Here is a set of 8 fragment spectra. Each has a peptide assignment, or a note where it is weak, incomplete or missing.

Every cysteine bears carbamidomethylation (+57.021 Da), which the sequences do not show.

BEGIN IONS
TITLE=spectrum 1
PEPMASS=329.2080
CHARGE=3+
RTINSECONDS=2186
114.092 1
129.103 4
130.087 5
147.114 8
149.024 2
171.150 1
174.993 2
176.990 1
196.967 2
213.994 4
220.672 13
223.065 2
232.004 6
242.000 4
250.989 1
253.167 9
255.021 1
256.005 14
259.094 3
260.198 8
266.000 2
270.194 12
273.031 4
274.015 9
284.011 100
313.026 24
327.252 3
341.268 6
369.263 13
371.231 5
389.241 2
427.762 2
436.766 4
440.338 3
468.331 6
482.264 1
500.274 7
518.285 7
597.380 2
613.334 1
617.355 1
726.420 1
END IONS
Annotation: 147.114 -> y1 +K, 260.198 -> y2 +L, 389.241 -> y3 +E, 518.285 -> y4 +E, 617.355 -> y5 +V, 436.766 -> y7++ +RV, 270.194 -> b2 +LR, 369.263 -> b3 +V, 468.331 -> b4 +V, 597.380 -> b5 +E, 726.420 -> b6 +E, 129.103 -> y1-H2O, 130.087 -> y1-NH3, 371.231 -> y3-H2O, 500.274 -> y4-H2O, 427.762 -> y7-H2O++, 253.167 -> b2-NH3, 341.268 -> a3, 440.338 -> a4
Plausible peptides:
#1 LRVVEELK - 99%

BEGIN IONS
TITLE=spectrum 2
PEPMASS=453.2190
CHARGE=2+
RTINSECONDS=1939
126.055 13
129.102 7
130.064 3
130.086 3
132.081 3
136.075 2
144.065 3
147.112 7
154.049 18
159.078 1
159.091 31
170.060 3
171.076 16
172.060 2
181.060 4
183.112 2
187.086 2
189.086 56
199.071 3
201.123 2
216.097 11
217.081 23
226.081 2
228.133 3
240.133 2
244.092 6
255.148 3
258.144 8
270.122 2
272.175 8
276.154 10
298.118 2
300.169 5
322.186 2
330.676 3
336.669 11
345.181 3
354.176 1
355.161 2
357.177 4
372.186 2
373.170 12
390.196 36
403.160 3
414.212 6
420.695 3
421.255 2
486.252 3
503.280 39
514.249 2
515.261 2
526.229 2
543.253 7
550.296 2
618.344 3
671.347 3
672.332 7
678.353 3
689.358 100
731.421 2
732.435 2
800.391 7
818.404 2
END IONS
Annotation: 147.112 -> y1 +K, 276.154 -> y2 +E, 390.196 -> y3 +N, 503.280 -> y4 +L, 689.358 -> y5 +W, 345.181 -> y5++, 818.404 -> y6 +Q[Deamidated], 217.081 -> b2 +SQ[Deamidated], 403.160 -> b3 +W, 129.102 -> y1-H2O, 130.086 -> y1-NH3, 258.144 -> y2-H2O, 372.186 -> y3-H2O, 373.170 -> y3-NH3, 486.252 -> y4-NH3, 671.347 -> y5-H2O, 672.332 -> y5-NH3, 336.669 -> y5-NH3++, 800.391 -> y6-H2O, 199.071 -> b2-H2O, 189.086 -> a2, 216.097 -> internal-NE-CO, 226.081 -> internal-NE-H2O, 228.133 -> internal-LN, 244.092 -> internal-NE, 272.175 -> internal-WL-CO, 300.169 -> internal-WL, 357.177 -> internal-LNE, 414.212 -> internal-WLN, 543.253 -> internal-Q[Deamidated]WLN, 159.091 -> immonium W
Plausible peptides:
#1 SQ[Deamidated]WLNEK - 99%

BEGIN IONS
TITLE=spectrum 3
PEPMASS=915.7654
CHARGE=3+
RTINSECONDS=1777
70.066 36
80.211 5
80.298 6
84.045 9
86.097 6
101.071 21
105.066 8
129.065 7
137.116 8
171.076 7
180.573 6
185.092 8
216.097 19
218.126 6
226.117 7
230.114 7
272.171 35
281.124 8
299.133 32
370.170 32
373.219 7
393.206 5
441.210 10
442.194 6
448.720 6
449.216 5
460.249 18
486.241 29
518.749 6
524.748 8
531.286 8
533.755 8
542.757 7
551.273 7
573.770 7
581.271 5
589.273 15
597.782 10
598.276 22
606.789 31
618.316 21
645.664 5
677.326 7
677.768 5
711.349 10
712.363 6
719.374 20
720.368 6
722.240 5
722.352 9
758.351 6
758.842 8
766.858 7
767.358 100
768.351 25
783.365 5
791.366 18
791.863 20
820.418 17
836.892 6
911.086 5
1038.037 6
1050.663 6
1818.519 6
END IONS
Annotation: 272.171 -> y2 +PR, 373.219 -> y3 +T, 460.249 -> y4 +S, 531.286 -> y5 +A, 618.316 -> y6 +S, 719.374 -> y7 +T, 820.418 -> y8 +T, 767.358 -> y16++, 216.097 -> b2 +SQ, 486.241 -> b4 +NR, 711.349 -> b6 +PQ, 448.720 -> b8++ +GQ, 542.757 -> b10++ +ST, 606.789 -> b11++ +Q, 791.863 -> b15++, 573.770 -> y12-NH3++, 758.351 -> y16-H2O++, 758.842 -> y16-NH3++, 533.755 -> b10-H2O++, 597.782 -> b11-H2O++, 598.276 -> b11-NH3++, 129.065 -> internal-AG, 185.092 -> internal-PS, 226.117 -> internal-PQ, 230.114 -> internal-TQ, 442.194 -> internal-PSN[Deamidated]AA, 70.066 -> immonium P, 84.045 -> immonium Q-NH3, 101.071 -> immonium Q
Plausible peptides:
#1 SQNRPQGQSTQPSN[Deamidated]AAGTNTTSASTPR - 50%
#2 SQNRPQGQSTQPSNAAGTN[Deamidated]TTSASTPR - 50%

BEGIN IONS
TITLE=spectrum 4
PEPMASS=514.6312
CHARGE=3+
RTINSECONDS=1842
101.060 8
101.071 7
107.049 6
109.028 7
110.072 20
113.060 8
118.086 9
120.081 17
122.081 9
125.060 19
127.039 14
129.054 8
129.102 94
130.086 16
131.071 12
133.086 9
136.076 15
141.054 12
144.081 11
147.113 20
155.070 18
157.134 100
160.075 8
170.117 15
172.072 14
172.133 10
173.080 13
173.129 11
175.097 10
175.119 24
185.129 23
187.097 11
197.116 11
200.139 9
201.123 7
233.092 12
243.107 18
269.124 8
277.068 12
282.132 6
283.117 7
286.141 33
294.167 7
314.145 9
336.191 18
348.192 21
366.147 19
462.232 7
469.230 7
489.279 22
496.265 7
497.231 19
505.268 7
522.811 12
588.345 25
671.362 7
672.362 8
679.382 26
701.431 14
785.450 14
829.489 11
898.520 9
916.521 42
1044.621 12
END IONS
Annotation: 175.119 -> y1 +R, 489.279 -> y4 +TNV, 588.345 -> y5 +V, 701.431 -> y6 +I, 829.489 -> y7 +Q, 916.521 -> y8 +S, 1044.621 -> y9 +K, 522.811 -> y9++, 679.382 -> y13++, 185.129 -> b2 +AI, 348.192 -> b8-H2O++, 157.134 -> a2, 243.107 -> internal-GNA, 314.145 -> internal-GNAA, 101.071 -> immonium Q
Plausible peptides:
#1 AIGNAAKSQIVTNVR - 99%

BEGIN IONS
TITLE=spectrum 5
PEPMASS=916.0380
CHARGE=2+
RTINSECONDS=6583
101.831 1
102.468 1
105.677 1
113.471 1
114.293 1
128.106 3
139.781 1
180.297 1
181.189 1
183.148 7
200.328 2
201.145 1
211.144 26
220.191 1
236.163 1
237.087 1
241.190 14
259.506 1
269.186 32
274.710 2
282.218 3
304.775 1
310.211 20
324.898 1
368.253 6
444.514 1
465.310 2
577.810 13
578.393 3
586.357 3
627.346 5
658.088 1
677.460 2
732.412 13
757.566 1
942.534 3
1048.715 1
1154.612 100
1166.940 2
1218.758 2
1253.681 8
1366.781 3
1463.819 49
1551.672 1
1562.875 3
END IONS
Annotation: 586.357 -> y5, 942.534 -> y8 +LQD, 1154.612 -> y10 +PD, 577.810 -> y10++, 1253.681 -> y11 +V, 627.346 -> y11++, 1366.781 -> y12 +L, 1463.819 -> y13 +P, 732.412 -> y13++, 1562.875 -> y14 +V, 269.186 -> b2 +[Acetyl]-LL, 368.253 -> b3 +V, 465.310 -> b4 +P, 578.393 -> b5 +L, 677.460 -> b6 +V, 128.106 -> a1, 241.190 -> a2, 183.148 -> internal-PL-CO, 211.144 -> internal-PL, 310.211 -> internal-LVP
Plausible peptides:
#1 [Acetyl]-LLVPLVPDLQDVAQLR - 90%

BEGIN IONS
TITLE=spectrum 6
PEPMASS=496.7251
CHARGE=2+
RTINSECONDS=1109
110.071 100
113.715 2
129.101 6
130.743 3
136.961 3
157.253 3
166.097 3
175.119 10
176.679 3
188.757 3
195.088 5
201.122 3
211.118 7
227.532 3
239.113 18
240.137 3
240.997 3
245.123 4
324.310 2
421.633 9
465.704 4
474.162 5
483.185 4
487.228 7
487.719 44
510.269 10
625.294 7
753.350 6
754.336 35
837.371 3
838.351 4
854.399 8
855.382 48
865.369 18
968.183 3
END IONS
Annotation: 175.119 -> y1 +R, 510.269 -> y4 +TFS, 625.294 -> y5 +N[Deamidated], 754.336 -> y6 +E, 855.382 -> y7 +T, 239.113 -> b2 +HT, 483.185 -> b4 +EN[Deamidated], 245.123 -> y2-NH3, 837.371 -> y7-H2O, 838.351 -> y7-NH3, 211.118 -> a2, 487.719 -> p-H2O++, 110.071 -> immonium H
Plausible peptides:
#1 HTEN[Deamidated]TFSR - 99%

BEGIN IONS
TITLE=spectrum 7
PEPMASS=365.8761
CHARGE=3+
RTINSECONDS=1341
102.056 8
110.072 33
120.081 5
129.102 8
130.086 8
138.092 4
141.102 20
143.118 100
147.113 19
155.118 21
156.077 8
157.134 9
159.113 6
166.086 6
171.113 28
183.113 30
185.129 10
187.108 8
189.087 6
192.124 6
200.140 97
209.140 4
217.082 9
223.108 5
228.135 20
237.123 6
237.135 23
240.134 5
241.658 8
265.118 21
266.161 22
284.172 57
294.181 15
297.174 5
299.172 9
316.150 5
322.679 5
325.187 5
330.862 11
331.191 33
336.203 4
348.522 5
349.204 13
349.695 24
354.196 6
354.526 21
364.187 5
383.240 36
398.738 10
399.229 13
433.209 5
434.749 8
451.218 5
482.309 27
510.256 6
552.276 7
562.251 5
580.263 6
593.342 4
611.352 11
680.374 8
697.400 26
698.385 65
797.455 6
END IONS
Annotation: 147.113 -> y1 +K, 284.172 -> y2 +H, 383.240 -> y3 +V, 192.124 -> y3++, 482.309 -> y4 +V, 241.658 -> y4++, 611.352 -> y5 +Q[Deamidated], 698.385 -> y6 +S, 349.695 -> y6++, 797.455 -> y7 +V, 399.229 -> y7++, 434.749 -> y8++ +A, 228.135 -> b2 +NL, 299.172 -> b3 +A, 129.102 -> y1-H2O, 130.086 -> y1-NH3, 266.161 -> y2-H2O, 680.374 -> y6-H2O, 200.140 -> a2, 143.118 -> internal-AV-CO, 157.134 -> internal-LA-CO, 159.113 -> internal-VS-CO, 171.113 -> internal-AV, 185.129 -> internal-LA, 187.108 -> internal-VS, 189.087 -> internal-SQ[Deamidated]-CO, 209.140 -> internal-VH-CO, 217.082 -> internal-SQ[Deamidated], 237.135 -> internal-VH, 316.150 -> internal-VSQ[Deamidated], 336.203 -> internal-VVH, 110.072 -> immonium H
Plausible peptides:
#1 NLAVSQ[Deamidated]VVHK - 99%

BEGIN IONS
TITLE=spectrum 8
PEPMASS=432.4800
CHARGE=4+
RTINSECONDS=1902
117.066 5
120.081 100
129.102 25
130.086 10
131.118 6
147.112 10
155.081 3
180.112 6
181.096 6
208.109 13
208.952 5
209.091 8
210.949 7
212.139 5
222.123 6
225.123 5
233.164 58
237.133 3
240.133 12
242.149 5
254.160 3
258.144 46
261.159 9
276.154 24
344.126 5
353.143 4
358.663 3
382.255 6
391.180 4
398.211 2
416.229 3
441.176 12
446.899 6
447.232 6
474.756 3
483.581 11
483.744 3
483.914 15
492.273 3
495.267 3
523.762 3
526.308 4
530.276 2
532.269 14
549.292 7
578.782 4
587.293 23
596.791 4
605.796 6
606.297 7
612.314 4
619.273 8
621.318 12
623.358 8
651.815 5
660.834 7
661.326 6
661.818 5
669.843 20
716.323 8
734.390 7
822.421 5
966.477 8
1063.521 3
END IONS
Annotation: 147.112 -> y1 +K, 276.154 -> y2 +E, 391.180 -> y3 +D, 619.273 -> y5 +PM, 716.323 -> y6 +P, 358.663 -> y6++, 549.292 -> y9++ +PRK, 621.318 -> y11++ +GS, 669.843 -> y12++ +P, 446.899 -> y12+++, 261.159 -> b2 +FL, 129.102 -> y1-H2O, 130.086 -> y1-NH3, 258.144 -> y2-H2O, 660.834 -> y12-H2O++, 661.326 -> y12-NH3++, 612.314 -> b6-H2O, 233.164 -> a2, 155.081 -> internal-PG, 242.149 -> internal-LQ, 254.160 -> internal-PR, 344.126 -> internal-PMD, 382.255 -> internal-PRK, 398.211 -> internal-GSPR, 441.176 -> internal-PPMD, 495.267 -> internal-PGSPR, 623.358 -> internal-PGSPRK, 120.081 -> immonium F, 447.232 -> y12+++ isotope
Plausible peptides:
#1 FLQPGSPRKPPMDEK - 90%

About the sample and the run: The sample was taken from Homo sapiens. The protease used was trypsin. The data were collected using HCD fragmentation.